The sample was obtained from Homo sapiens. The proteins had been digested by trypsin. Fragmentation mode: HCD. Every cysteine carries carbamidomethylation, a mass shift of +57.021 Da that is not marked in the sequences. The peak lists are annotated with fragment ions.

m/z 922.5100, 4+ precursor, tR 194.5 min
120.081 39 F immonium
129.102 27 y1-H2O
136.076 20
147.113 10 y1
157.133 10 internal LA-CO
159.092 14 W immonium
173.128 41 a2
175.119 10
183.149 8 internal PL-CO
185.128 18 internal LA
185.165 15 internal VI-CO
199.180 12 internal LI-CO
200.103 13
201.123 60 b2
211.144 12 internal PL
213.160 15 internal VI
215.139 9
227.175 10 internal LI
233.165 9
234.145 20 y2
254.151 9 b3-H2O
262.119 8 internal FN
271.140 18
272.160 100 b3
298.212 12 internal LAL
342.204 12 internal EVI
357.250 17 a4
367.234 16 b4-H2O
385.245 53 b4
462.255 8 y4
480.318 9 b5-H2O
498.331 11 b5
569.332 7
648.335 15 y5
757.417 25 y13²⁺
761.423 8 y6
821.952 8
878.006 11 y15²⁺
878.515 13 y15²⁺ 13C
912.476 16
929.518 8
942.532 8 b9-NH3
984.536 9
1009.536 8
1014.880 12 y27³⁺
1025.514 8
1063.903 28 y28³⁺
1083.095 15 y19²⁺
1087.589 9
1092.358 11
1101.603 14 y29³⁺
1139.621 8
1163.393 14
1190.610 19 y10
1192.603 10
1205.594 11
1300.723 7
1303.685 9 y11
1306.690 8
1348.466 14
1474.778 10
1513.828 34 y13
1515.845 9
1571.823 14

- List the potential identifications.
  SLALIFNSLQGQLHPTPDLKPLLSNEVIWLDSK
Estimated probability: 0.99